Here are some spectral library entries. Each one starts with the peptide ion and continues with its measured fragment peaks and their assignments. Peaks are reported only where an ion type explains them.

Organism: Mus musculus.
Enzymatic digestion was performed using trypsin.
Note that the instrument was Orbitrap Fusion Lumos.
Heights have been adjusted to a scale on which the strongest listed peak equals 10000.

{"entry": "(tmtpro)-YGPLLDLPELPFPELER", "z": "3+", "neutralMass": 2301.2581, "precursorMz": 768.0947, "ms2": [[120.081, 1052, "immonium F"], [136.076, 495, "immonium Y"], [175.119, 1256, "y1+"], [199.108, 1500, "internal PE-CO"], [201.123, 347, "internal LD-CO"], [217.133, 638, "internal PF-CO"], [227.103, 3809, "internal PE"], [229.118, 538, "internal LD"], [243.134, 298, "internal EL"], [245.129, 353, "internal PF"], [305.215, 932, "cleaved tag"], [340.187, 1510, "internal LPE"], [417.246, 690, "y3+"], [439.255, 330, "internal PLLD"], [440.283, 566, "a1+"], [468.278, 2069, "b1+"], [469.229, 374, "internal PELE"], [525.299, 5098, "b2+"], [584.309, 446, "internal PELPF"], [622.352, 1102, "b3+"], [626.315, 713, "y5-NH3+"], [643.341, 2162, "y5+"], [707.441, 1262, "a4+"], [735.436, 4900, "b4+"], [790.410, 632, "y6+"], [848.520, 903, "b5+"], [887.462, 10000, "y7+"], [963.547, 7305, "b6+"], [1000.546, 1969, "y8+"], [1076.630, 1433, "b7+"], [1129.589, 792, "y9+"], [1226.641, 5679, "y10+"], [1454.753, 313, "y12+"]]}
ID confidence: 99%

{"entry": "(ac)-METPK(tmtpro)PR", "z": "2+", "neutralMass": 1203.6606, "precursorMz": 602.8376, "ms2": [[146.063, 4835, "a1+"], [174.058, 8855, "b1+"], [175.119, 8855, "y1+"], [255.145, 6673, "y2-NH3+"], [272.172, 9832, "y2+"], [303.102, 9104, "b2+"], [305.214, 10000, "cleaved tag"], [401.267, 3889, "y4++"], [404.148, 2798, "b3+"], [451.791, 5205, "y5++"], [784.500, 3896, "y4-NH3+"], [801.526, 8700, "y4+"]]}
ID confidence: 99%

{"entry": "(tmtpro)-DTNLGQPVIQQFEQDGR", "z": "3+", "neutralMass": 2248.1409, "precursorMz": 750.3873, "ms2": [[120.081, 3424, "immonium F"], [158.092, 794, "y1-NH3+"], [169.133, 2967, "internal PV-CO"], [171.113, 648, "internal LG"], [175.119, 2604, "y1+"], [186.087, 682, "internal GQ"], [197.128, 2856, "internal PV"], [232.140, 3743, "y2+"], [305.214, 5162, "cleaved tag"], [310.213, 636, "internal PVI"], [420.241, 2188, "b1+"], [475.226, 867, "y4+"], [521.289, 1317, "b2+"], [604.268, 910, "y5+"], [607.337, 1078, "a3+"], [635.332, 10000, "b3+"], [720.421, 1280, "a4+"], [748.416, 3122, "b4+"], [805.438, 3295, "b5+"], [879.395, 1458, "y7+"], [905.500, 877, "a6+"], [933.496, 4117, "b6+"], [990.428, 1607, "y8-NH3+"], [1007.456, 2217, "y8+"], [1120.538, 3256, "y9+"], [1316.659, 5065, "y11+"]]}
ID confidence: 99%

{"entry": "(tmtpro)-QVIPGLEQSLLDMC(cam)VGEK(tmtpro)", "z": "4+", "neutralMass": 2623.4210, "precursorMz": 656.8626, "ms2": [[268.165, 887, "internal IPG"], [305.214, 1598, "cleaved tag"], [397.208, 2136, "internal PGLE"], [433.272, 5968, "b1+"], [451.319, 7369, "y1+"], [504.346, 1065, "a2+"], [525.266, 1194, "internal PGLEQ"], [532.341, 10000, "b2+"], [580.362, 1638, "y2+"], [617.430, 951, "a3+"], [637.383, 7668, "y3+"], [645.425, 9679, "b3+"], [736.451, 1645, "y4+"], [799.498, 1312, "b5+"], [912.583, 774, "b6+"], [1041.625, 845, "b7+"], [1142.552, 542, "y7+"], [1256.713, 547, "b9+"]]}
ID confidence: 99%